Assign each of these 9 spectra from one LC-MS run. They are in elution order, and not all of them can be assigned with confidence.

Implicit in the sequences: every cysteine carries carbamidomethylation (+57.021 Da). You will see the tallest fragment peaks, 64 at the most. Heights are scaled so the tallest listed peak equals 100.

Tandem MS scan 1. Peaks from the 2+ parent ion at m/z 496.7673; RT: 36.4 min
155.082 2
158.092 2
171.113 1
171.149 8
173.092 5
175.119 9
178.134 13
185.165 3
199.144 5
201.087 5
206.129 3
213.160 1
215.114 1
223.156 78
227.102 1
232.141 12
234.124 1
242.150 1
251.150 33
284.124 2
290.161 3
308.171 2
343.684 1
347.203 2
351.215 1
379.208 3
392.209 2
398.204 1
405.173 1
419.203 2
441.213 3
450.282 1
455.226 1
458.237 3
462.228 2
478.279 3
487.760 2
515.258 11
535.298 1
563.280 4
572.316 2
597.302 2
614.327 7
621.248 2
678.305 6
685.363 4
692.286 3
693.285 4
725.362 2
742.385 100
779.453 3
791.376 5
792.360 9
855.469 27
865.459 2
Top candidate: HIGAVGPEGR
Certainty: 99%
Modified residues: none
Precursor mass error: +0.1 ppm
Backbone bonds with an ion: 8 of 9
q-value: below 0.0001
Peak annotations:
- 155.082: int GP
- 158.092: y1-NH3+
- 171.113: int IG
- 175.119: y1+
- 215.114: y2-NH3+
- 223.156: a2+
- 227.102: int PE
- 232.141: y2+
- 242.150: int IGA
- 251.150: b2+
- 284.124: int GPE
- 290.161: b3-H2O+
- 308.171: b3+
- 351.215: a4+
- 379.208: b4+
- 441.213: y4-NH3+
- 450.282: a5+
- 458.237: y4+
- 478.279: b5+
- 487.760: prec-H2O++
- 515.258: y5+
- 535.298: b6+
- 597.302: y6-NH3+
- 614.327: y6+
- 685.363: y7+
- 725.362: y8-NH3+
- 742.385: y8+
- 855.469: y9+
Probably mixed in: AEIDTDTAR/2 at m/z 496.24, with b2+ 201.087, y3+ 347.203, y4+ 462.228, y5+ 563.280, y6+ 678.305

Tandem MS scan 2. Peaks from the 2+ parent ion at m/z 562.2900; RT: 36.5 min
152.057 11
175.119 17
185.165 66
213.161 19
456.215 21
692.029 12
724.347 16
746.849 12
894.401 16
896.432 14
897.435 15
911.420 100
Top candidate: LVDQDSRYK
Certainty: 60%
Peak annotations:
- 185.165: a2+
- 213.161: b2+
- 456.215: y7++
- 894.401: y7-NH3+
- 911.420: y7+

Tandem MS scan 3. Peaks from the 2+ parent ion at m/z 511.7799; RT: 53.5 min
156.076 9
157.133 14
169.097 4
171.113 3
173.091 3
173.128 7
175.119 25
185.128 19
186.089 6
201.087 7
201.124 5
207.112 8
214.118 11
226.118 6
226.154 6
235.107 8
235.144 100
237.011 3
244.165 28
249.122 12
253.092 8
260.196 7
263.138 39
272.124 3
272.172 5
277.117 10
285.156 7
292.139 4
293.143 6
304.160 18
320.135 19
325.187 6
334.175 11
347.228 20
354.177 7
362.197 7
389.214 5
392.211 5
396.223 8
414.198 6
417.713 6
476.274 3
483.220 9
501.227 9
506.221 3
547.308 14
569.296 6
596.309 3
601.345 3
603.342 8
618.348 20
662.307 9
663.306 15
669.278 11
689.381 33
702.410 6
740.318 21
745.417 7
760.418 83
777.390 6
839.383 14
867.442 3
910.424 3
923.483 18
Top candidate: VYAAAAESIK
Certainty: 99%
Modified residues: none
Precursor mass error: +0.8 ppm
Backbone bonds with an ion: 8 of 9
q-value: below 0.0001
Peak annotations:
- 173.091: int AE-CO
- 173.128: int SI-CO
- 201.087: int AE
- 201.124: int SI
- 207.112: int YA-CO
- 214.118: int AAA
- 235.107: int YA
- 235.144: a2+
- 260.196: y2+
- 263.138: b2+
- 272.124: int AAE
- 285.156: int AAAA
- 334.175: b3+
- 347.228: y3+
- 476.274: y4+
- 547.308: y5+
- 618.348: y6+
- 689.381: y7+
- 760.418: y8+
- 923.483: y9+

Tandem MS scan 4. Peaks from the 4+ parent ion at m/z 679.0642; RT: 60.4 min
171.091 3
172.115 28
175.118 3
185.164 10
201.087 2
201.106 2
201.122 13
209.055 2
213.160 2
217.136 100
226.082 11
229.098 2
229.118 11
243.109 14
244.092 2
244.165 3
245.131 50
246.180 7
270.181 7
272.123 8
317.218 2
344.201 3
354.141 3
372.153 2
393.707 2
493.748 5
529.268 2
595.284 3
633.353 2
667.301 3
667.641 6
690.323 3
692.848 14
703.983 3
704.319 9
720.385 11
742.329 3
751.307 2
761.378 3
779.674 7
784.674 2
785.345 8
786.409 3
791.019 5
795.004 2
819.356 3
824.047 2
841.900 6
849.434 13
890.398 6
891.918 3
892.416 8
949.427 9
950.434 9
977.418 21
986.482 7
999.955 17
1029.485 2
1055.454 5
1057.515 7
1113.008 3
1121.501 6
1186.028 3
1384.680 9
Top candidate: MLVENQTDTCHPMVAHESSAGTAVK
Certainty: 99%
Modified residues: only the fixed ones
Precursor mass error: -1.1 ppm
Backbone bonds with an ion: 14 of 24
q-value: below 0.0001
Peak annotations:
- 185.164: int LV-CO
- 201.106: int PM-CO
- 201.122: y4-NH3++
- 213.160: int LV
- 217.136: a2+
- 226.082: int EN-H2O
- 229.098: int PM
- 229.118: int VE
- 243.109: int NQ
- 244.092: int EN
- 245.131: b2+
- 246.180: y2+
- 317.218: y3+
- 344.201: b3+
- 354.141: int HES
- 372.153: int ENQ
- 493.748: y10++
- 529.268: y11++
- 633.353: y7+
- 692.848: y14++
- 720.385: y8+
- 761.378: y15++
- 849.434: y9+
- 891.918: y17++
- 949.427: y18++
- 986.482: y10+
- 999.955: y19++
- 1055.454: y20-NH3++
- 1057.515: y11+
- 1384.680: y14+

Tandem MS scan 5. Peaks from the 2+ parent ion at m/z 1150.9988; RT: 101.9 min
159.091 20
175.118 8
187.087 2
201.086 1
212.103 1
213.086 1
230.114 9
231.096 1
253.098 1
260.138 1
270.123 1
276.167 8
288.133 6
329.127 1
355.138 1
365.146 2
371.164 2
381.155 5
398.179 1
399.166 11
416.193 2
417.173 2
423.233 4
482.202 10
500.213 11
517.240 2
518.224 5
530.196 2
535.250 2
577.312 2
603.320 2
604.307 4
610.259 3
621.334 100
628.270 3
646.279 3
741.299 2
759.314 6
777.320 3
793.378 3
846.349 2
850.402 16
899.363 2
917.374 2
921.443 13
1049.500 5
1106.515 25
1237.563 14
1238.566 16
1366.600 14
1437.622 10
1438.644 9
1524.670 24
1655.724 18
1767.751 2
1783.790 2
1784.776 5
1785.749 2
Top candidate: ETWTQMSAEMGQAGGDPTFTR
Certainty: 99%
Modified residues: none
Precursor mass error: -0.3 ppm
Backbone bonds with an ion: 17 of 20
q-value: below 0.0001
Peak annotations:
- 159.091: imm. W
- 175.118: y1+
- 201.086: int AE
- 212.103: int TQ-H2O
- 213.086: b2-H2O+
- 230.114: int TQ
- 231.096: b2+
- 260.138: int TW-CO
- 270.123: int TW-H2O
- 276.167: y2+
- 288.133: int TW
- 398.179: int WTQ-H2O
- 399.166: b3-H2O+
- 416.193: int WTQ
- 417.173: b3+
- 423.233: y3+
- 500.213: b4-H2O+
- 517.240: int TWTQ
- 518.224: b4+
- 603.320: y5-H2O+
- 604.307: y5-NH3+
- 621.334: y5+
- 628.270: b5-H2O+
- 646.279: b5+
- 759.314: b6-H2O+
- 777.320: b6+
- 793.378: y7+
- 846.349: b7-H2O+
- 850.402: y8+
- 917.374: b8-H2O+
- 921.443: y9+
- 1049.500: y10+
- 1106.515: y11+
- 1237.563: y12+
- 1238.566: y12+ 13C
- 1366.600: y13+
- 1437.622: y14+
- 1524.670: y15+
- 1655.724: y16+
- 1783.790: y17+

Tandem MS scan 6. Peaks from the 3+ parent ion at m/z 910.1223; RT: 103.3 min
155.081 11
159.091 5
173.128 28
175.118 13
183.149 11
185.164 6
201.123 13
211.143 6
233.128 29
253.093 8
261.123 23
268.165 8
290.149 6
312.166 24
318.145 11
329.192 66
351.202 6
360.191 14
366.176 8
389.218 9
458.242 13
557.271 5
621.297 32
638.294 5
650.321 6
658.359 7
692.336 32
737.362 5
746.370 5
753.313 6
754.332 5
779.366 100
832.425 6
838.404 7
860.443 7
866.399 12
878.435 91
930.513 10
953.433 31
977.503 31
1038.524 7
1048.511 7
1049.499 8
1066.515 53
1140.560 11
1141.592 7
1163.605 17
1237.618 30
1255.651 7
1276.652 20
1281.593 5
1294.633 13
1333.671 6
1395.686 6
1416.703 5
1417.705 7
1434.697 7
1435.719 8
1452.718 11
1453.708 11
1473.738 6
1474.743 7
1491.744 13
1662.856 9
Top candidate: SLSEGNIHDIPIGTGPYVVSAYEPGR
Certainty: 99%
Modified residues: none
Precursor mass error: -2.0 ppm
Backbone bonds with an ion: 16 of 25
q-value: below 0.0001
Peak annotations:
- 155.081: int GP
- 173.128: a2+
- 175.118: y1+
- 183.149: int IP-CO
- 201.123: b2+
- 211.143: int IP
- 233.128: int PY-CO
- 253.093: int HD
- 261.123: int PY
- 268.165: int PIG
- 312.166: y3-NH3+
- 318.145: int GPY
- 329.192: y3+
- 360.191: int PYV
- 366.176: int IHD
- 621.297: y5+
- 692.336: y6+
- 737.362: b15-H2O++
- 746.370: b15++
- 779.366: y7+
- 838.404: b8+
- 878.435: y8+
- 953.433: b9+
- 977.503: y9+
- 1038.524: a10+
- 1048.511: b10-H2O+
- 1066.515: b10+
- 1140.560: y10+
- 1237.618: y11+
- 1276.652: b12+
- 1294.633: y12+
- 1333.671: b13+
- 1395.686: y13+
- 1416.703: b14-H2O+
- 1417.705: b14-H2O+ 13C
- 1452.718: y14+
- 1473.738: b15-H2O+
- 1474.743: b15-H2O+ 13C
- 1491.744: b15+
- 1662.856: y16+

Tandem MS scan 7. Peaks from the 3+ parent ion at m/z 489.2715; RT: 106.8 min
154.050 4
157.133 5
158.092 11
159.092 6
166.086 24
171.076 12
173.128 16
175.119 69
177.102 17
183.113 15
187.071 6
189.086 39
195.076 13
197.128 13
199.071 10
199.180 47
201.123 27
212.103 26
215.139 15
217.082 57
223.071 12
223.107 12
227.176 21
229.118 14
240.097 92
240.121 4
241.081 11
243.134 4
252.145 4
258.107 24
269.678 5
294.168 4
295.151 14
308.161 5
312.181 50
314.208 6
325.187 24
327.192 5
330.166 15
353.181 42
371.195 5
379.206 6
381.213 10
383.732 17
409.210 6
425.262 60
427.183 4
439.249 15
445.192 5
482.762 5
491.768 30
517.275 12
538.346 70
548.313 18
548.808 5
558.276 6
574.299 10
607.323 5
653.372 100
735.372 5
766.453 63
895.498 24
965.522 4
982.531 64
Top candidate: EQLLSELDLIHR
Certainty: 99%
Modified residues: none
Precursor mass error: -0.7 ppm
Backbone bonds with an ion: 10 of 11
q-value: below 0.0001
Peak annotations:
- 158.092: y1-NH3+
- 173.128: int LS-CO
- 175.119: y1+
- 183.113: int LS-H2O
- 189.086: int SE-CO
- 199.071: int SE-H2O
- 199.180: int LL-CO
- 201.123: int LS
- 215.139: int EL-CO
- 217.082: int SE
- 227.176: int LL
- 229.118: int LD
- 240.097: b2-H2O+
- 241.081: b2-NH3+
- 243.134: int EL
- 258.107: b2+
- 269.678: y4++
- 294.168: y2-H2O+
- 295.151: y2-NH3+
- 312.181: y2+
- 314.208: int LLS
- 327.192: y5++
- 330.166: int LSE
- 353.181: b3-H2O+
- 371.195: b3+
- 383.732: y6++
- 425.262: y3+
- 439.249: y7-H2O++
- 445.192: int SELD
- 482.762: y8-H2O++
- 491.768: y8++
- 538.346: y4+
- 548.313: y9++
- 653.372: y5+
- 766.453: y6+
- 895.498: y7+
- 982.531: y8+

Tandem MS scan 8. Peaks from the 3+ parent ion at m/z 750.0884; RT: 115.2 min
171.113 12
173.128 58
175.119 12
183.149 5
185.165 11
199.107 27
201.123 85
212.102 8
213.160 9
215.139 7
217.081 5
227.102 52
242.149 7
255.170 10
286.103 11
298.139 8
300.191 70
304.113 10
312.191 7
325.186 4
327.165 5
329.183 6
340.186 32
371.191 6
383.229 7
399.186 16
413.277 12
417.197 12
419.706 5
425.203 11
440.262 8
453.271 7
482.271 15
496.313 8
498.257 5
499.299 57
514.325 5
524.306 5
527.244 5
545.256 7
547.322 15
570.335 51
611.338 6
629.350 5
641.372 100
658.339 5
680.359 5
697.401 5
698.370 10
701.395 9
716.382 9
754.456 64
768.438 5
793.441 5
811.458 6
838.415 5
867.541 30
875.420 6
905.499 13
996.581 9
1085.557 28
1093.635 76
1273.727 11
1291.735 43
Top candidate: SLVITDSIQPTPEILAAPNIR
Certainty: 99%
Modified residues: none
Precursor mass error: -1.8 ppm
Backbone bonds with an ion: 15 of 20
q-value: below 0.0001
Peak annotations:
- 171.113: int PT-CO
- 173.128: a2+
- 175.119: y1+
- 185.165: int LV-CO
- 199.107: int PT
- 201.123: b2+
- 212.102: int PN
- 213.160: int LV
- 215.139: int IT
- 217.081: int TD
- 227.102: int PE
- 242.149: int IQ
- 286.103: int TDS-H2O
- 300.191: b3+
- 304.113: int TDS
- 325.186: int PNI
- 327.165: int QPT
- 329.183: int SIQ
- 340.186: int PEI
- 413.277: b4+
- 417.197: int ITDS
- 425.203: int PTPE
- 453.271: int PEIL
- 482.271: y4-NH3+
- 496.313: b5-H2O+
- 499.299: y4+
- 514.325: b5+
- 524.306: int PEILA
- 547.322: y10++
- 570.335: y5+
- 611.338: b6-H2O+
- 629.350: b6+
- 641.372: y6+
- 698.370: b7-H2O+
- 701.395: y13-H2O++
- 716.382: b7+
- 754.456: y7+
- 811.458: b8-H2O+
- 867.541: y8+
- 996.581: y9+
- 1093.635: y10+
- 1273.727: y12-H2O+
- 1291.735: y12+

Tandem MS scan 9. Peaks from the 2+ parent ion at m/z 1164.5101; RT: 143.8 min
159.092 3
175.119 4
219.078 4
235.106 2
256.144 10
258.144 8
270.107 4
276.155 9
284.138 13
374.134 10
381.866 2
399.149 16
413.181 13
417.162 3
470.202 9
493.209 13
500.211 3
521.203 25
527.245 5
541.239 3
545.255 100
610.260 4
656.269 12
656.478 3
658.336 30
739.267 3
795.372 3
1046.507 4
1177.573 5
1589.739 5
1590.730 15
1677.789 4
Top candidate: [Gln->pyro-Glu]-QFDFMSPWEGADYILPGDEK
Certainty: 90%
Modified residues: cyclisation to pyroglutamate on the N-terminus
Precursor mass error: -1.5 ppm
Backbone bonds with an ion: 7 of 19
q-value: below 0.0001
Peak annotations:
- 159.092: imm. W
- 219.078: int MS
- 256.144: int PW-CO
- 258.144: y2-H2O+
- 270.107: int PGD
- 276.155: y2+
- 284.138: int PW
- 374.134: b3+
- 399.149: int PGDE
- 413.181: int PWE
- 470.202: int PWEG
- 493.209: a4+
- 500.211: int SPWE
- 521.203: b4+
- 527.245: y5-H2O+
- 541.239: int PWEGA
- 545.255: y5+
- 656.269: int PWEGAD
- 658.336: y6+
- 739.267: b6+
- 795.372: y14++
- 1177.573: y11+
- 1589.739: y14+

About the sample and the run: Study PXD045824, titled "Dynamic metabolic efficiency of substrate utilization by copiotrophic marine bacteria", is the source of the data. Organisms in this study: Alteromonas macleodii and Ruegeria pomeroyi DSS-3. The sample: strain: DSS-3; material: cells; medium: acetate. The proteins underwent trypsin digestion. Data acquired on Orbitrap Fusion.